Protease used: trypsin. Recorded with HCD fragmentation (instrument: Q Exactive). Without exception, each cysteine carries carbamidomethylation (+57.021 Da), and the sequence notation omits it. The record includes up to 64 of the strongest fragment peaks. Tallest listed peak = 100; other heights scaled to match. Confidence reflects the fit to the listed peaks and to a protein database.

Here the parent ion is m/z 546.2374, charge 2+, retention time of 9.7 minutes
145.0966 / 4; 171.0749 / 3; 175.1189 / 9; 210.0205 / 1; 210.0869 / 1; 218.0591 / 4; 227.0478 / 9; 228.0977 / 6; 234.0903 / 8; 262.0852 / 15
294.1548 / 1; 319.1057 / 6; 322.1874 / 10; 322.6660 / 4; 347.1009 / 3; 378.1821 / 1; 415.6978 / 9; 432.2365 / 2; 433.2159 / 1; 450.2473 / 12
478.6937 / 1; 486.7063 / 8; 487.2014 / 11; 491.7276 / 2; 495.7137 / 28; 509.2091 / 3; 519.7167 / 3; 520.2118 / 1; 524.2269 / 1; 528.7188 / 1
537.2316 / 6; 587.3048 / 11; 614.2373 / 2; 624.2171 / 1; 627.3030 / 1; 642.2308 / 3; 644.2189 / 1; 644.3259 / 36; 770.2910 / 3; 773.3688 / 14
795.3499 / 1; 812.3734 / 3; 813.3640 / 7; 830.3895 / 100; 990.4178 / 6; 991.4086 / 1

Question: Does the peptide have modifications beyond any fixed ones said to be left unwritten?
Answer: No modifications to list.

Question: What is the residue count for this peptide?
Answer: Residue count: 9.

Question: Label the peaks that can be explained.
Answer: 175.1189: y1 +R | 322.1874: y2 +F | 450.2473: y3 +Q | 587.3048: y4 +H | 294.1548: y4²⁺ | 644.3259: y5 +G | 322.6660: y5²⁺ | 773.3688: y6 +E | 830.3895: y7 +G | 415.6978: y7²⁺ | 990.4178: y8 +C | 495.7137: y8²⁺ | 262.0852: b2 +TC | 319.1057: b3 +G | 642.2308: b6 +EGH | 770.2910: b7 +Q | 432.2365: y3-H2O | 433.2159: y3-NH3 | 627.3030: y5-NH3 | 378.1821: y6-H2O²⁺ | 812.3734: y7-H2O | 813.3640: y7-NH3 | 486.7063: y8-H2O²⁺ | 487.2014: y8-NH3²⁺ | 624.2171: b6-H2O | 234.0903: a2 | 614.2373: a6 | 537.2316: precursor-H2O²⁺ | 218.0591: int CG | 347.1009: int CGE

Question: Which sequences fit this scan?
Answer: TCGEGHQFR
Estimated confidence: 99%

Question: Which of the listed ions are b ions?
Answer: b2, b3, b6 and b7.